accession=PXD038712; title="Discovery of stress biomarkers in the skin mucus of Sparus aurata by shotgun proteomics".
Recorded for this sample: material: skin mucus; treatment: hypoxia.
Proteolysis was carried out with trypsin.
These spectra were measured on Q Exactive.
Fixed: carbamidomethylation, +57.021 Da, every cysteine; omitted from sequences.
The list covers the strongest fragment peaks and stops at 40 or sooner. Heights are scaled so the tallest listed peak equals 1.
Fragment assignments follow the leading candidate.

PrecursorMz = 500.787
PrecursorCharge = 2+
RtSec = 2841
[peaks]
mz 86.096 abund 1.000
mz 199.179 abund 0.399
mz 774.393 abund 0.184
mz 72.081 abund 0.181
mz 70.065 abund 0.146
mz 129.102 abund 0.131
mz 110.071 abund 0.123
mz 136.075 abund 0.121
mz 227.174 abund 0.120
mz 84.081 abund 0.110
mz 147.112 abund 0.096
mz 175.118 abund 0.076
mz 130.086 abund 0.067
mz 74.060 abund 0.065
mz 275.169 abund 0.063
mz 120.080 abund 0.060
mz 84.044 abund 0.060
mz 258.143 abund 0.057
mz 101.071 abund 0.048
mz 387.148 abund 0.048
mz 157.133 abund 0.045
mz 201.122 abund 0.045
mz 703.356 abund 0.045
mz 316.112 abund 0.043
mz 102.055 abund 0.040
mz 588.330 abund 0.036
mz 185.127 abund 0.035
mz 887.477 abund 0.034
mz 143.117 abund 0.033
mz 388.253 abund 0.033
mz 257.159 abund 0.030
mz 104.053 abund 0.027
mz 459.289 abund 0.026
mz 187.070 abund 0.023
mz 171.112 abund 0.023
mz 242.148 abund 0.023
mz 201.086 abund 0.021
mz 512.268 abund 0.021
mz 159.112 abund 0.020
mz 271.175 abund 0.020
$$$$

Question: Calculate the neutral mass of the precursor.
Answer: 999.559 Da, the result of (m/z minus 1.00728) times 2.

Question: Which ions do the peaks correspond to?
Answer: [(84.044, "Imm-E-H2O"), (84.081, "Imm-K-NH3"), (86.096, "Imm-L/I"), (101.071, "Imm-Q"), (102.055, "Imm-E"), (129.102, "y1-H2O+"), (130.086, "y1-NH3+"), (147.112, "y1+"), (157.133, "LA-CO internal"), (185.127, "LA internal"), (187.070, "AD internal"), (199.179, "a2+"), (201.086, "EA internal"), (227.174, "b2+"), (242.148, "LQ internal"), (257.159, "y2-H2O+"), (258.143, "y2-NH3+"), (275.169, "y2+"), (316.112, "ADE internal"), (387.148, "ADEA internal"), (388.253, "y3+"), (459.289, "y4+"), (588.330, "y5+"), (703.356, "y6+"), (774.393, "y7+"), (887.477, "y8+")]

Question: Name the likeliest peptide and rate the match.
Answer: LLADEALQK (confidence 0.99)